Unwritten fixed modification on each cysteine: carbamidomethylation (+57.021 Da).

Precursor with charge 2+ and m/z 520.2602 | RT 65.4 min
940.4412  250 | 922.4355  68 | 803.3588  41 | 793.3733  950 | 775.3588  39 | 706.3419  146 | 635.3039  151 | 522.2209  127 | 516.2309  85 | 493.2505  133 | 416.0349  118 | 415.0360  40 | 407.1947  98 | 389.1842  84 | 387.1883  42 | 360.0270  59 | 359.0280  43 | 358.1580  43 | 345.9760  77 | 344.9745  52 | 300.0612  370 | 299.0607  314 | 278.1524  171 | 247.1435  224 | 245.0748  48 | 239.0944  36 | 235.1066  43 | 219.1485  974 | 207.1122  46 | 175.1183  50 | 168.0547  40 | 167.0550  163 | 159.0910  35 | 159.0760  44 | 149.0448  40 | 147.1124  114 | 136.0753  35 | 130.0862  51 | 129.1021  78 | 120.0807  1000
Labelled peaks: 147.1124 -> y1 +K, 278.1524 -> y2 +M, 407.1947 -> y3 +E, 522.2209 -> y4 +D, 635.3039 -> y5 +L, 706.3419 -> y6 +A, 793.3733 -> y7 +S, 940.4412 -> y8 +F, 247.1435 -> b2 +VF, 129.1021 -> y1-H2O, 130.0862 -> y1-NH3, 389.1842 -> y3-H2O, 775.3588 -> y7-H2O, 922.4355 -> y8-H2O, 219.1485 -> a2, 159.0760 -> int. SA, 207.1122 -> int. FS-CO, 235.1066 -> int. FS, 245.0748 -> int. DE, 358.1580 -> int. LDE, 387.1883 -> int. SALD, 120.0807 -> immonium F
Best candidate: VFSALDEMK
ID confidence: secure
PTMs: none
Cleavages seen: 8 of 8
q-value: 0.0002
Source protein: Small ribosomal subunit protein bS20c (AXG93_1881s1280, A0A176W485)
Residues: 110-118
Observed mass: 1038.506 Da
Stretches of unproven order: none

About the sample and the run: The sample was obtained from Marchantia polymorpha. Conditions of this sample: run type: fraction series; material: thallus with rhizoids; pooled conditions: Tak-1, Tak-2, Mpfer-1, Mpmri-1; extract: strong cation exchange fractionation; fraction: SCX fraction 6. Peptides were produced with trypsin as the protease. Peptides were fragmented with HCD and the spectra were recorded on Q Exactive Plus.